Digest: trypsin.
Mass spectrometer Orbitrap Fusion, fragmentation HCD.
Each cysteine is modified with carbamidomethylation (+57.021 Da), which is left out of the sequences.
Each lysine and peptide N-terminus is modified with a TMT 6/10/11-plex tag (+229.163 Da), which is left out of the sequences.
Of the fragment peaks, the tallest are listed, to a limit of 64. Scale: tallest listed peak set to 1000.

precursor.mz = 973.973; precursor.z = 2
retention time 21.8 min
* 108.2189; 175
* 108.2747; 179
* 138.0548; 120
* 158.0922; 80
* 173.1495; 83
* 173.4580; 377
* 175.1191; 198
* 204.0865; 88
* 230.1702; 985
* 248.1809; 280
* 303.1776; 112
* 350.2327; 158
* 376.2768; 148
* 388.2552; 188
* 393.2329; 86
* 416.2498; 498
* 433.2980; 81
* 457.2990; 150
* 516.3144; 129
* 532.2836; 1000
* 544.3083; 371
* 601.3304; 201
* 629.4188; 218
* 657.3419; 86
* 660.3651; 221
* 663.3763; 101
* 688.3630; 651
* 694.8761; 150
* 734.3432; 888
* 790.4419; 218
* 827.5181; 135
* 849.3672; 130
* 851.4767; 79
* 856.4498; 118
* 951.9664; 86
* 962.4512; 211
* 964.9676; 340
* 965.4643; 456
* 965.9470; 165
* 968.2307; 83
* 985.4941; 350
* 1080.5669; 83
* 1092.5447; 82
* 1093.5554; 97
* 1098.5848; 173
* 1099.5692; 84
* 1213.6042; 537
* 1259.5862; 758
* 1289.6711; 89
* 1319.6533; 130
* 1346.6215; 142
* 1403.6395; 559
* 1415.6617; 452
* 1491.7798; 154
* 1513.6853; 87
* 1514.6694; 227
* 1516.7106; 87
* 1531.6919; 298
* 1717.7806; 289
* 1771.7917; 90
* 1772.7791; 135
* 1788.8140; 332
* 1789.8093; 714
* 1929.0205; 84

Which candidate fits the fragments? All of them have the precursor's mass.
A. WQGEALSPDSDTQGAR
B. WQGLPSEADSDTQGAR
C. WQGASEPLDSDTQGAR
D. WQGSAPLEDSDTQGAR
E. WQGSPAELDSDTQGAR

Answer E: WQGSPAELDSDTQGAR.

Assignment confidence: confident
Peak identities:
mz,ion
158.0922,y1-NH3
175.1191,y1
230.1702,cleaved tag
303.1776,y3
388.2552,a1
416.2498,b1
516.3144,a2
532.2836,y5
544.3083,b2
601.3304,b3
660.3651,a4
688.3630,b4
734.3432,y7
849.3672,y8
856.4498,b6
962.4512,y9
964.9676,prec-H2O++
965.4643,prec-NH3++
985.4941,b7
1080.5669,b8-H2O
1098.5848,b8
1213.6042,b9
1259.5862,y12
1346.6215,y13
1403.6395,y14
1415.6617,b11
1513.6853,y15-H2O
1514.6694,y15-NH3
1516.7106,b12
1531.6919,y15